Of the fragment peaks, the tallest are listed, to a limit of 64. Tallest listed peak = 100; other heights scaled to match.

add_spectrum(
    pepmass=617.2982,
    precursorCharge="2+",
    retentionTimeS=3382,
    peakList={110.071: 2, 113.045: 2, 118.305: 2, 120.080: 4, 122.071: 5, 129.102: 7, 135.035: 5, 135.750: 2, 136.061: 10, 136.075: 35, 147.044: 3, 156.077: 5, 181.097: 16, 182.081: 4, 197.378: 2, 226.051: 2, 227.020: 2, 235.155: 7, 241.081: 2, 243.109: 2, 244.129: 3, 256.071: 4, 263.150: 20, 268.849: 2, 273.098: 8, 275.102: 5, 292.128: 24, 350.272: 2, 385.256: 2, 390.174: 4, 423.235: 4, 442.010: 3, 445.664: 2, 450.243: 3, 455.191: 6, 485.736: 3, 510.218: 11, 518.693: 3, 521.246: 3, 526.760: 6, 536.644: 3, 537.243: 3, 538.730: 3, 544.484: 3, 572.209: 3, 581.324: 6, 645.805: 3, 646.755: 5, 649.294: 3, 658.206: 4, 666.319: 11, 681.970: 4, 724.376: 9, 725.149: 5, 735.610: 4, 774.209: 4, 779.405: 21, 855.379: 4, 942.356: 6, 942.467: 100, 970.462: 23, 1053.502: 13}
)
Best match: YQYLRPGSSY (high)
Chemical formula: C57H80N14O17; Protein's organism: Homo sapiens
Assigned peaks:
m/z 136.075: imm(Y)
m/z 182.081: y1
m/z 275.102: b2-NH3
m/z 292.128: b2
m/z 455.191: b3
m/z 510.218: y5
m/z 526.760: b9 2+
m/z 649.294: y6-NH3
m/z 666.319: y6
m/z 724.376: b5
m/z 779.405: y7
m/z 942.467: y8
m/z 1053.502: y9-NH3

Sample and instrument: Organism: Homo sapiens. Sample details: strain: CAMA-1; material: cell line; health: breast adenocarcinoma (HR+); treatment: vehicle (DMSO). Data were acquired on peptides that had not been treated with a protease. Mass spectrometer used: LTQ FT.